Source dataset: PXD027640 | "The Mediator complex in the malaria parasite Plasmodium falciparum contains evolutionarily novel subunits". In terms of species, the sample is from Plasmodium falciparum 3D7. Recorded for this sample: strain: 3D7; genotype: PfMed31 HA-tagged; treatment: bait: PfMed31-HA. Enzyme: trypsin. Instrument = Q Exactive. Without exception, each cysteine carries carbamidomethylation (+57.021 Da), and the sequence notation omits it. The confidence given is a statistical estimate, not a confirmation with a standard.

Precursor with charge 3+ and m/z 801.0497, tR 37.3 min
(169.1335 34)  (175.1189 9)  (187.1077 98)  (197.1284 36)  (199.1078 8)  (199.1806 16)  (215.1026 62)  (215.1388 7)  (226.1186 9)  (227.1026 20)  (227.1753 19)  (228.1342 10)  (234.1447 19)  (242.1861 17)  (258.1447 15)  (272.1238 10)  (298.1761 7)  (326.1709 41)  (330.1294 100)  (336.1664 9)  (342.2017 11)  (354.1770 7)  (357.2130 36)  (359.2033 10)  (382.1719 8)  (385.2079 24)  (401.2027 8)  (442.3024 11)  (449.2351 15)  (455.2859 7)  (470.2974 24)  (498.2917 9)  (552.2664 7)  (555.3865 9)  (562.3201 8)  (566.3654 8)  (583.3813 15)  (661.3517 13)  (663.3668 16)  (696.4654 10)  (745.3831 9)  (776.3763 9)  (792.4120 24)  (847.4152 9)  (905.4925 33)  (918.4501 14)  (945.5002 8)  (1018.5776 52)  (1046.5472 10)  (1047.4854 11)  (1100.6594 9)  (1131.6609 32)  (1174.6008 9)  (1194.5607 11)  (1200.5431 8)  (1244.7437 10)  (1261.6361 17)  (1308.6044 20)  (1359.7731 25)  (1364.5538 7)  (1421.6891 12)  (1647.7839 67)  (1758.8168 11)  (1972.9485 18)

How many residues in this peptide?
Residues: 21.

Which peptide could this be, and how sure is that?
1. DVDVPVEPEINFEAADKEEQK: 99%

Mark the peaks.
661.3517 is y5 | 776.3763 is y6 | 847.4152 is y7 | 918.4501 is y8 | 1047.4854 is y9 | 1194.5607 is y10 | 1308.6044 is y11 | 1421.6891 is y12 | 1647.7839 is y14 | 1972.9485 is y17 | 215.1026 is b2 | 330.1294 is b3 | 258.1447 is y2-NH3 | 1758.8168 is y15-H2O | 187.1077 is a2 | 272.1238 is int EAA | 326.1709 is int PVE | 552.2664 is int PVEPE
Probable co-eluting peptide: LKDIILLETLNTSK, charge 2, m/z 800.98; its peaks: 234.1447 is y2 | 242.1861 is b2 | 357.2130 is b3 | 449.2351 is y4 | 470.2974 is b4 | 562.3201 is y5 | 583.3813 is b5 | 663.3668 is y6 | 696.4654 is b6 | 792.4120 is y7 | 905.4925 is y8 | 1018.5776 is y9 | 1131.6609 is y10 | 1244.7437 is y11 | 1359.7731 is y12